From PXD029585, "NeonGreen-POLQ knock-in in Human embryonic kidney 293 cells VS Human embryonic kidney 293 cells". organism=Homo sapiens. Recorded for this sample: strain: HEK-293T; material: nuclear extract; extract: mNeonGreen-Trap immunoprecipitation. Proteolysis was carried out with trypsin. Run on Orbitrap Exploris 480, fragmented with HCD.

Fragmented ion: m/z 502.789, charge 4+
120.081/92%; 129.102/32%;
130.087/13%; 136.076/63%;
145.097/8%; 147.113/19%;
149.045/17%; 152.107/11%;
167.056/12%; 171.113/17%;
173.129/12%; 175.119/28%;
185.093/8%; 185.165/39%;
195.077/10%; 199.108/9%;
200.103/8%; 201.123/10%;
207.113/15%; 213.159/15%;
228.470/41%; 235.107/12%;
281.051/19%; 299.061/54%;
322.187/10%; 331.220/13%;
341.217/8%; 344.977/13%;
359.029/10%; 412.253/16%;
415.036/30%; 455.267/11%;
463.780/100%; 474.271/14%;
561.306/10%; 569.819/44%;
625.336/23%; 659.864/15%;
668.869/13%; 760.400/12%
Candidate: LVQAIFPTPDPAALKDRR
How sure: good
Cleavages seen: 8 of 17
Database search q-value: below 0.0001
Labelled peaks: 120.081 -> immonium F, 171.113 -> int. PT-CO, 175.119 -> y1+, 185.165 -> a2+, 199.108 -> int. PT, 200.103 -> int. QA, 213.159 -> b2+, 331.220 -> y2+, 341.217 -> b3+, 412.253 -> b4+, 455.267 -> y8-NH3++, 463.780 -> y8++, 561.306 -> y10-NH3++, 569.819 -> y10++, 659.864 -> y12-H2O++, 668.869 -> y12++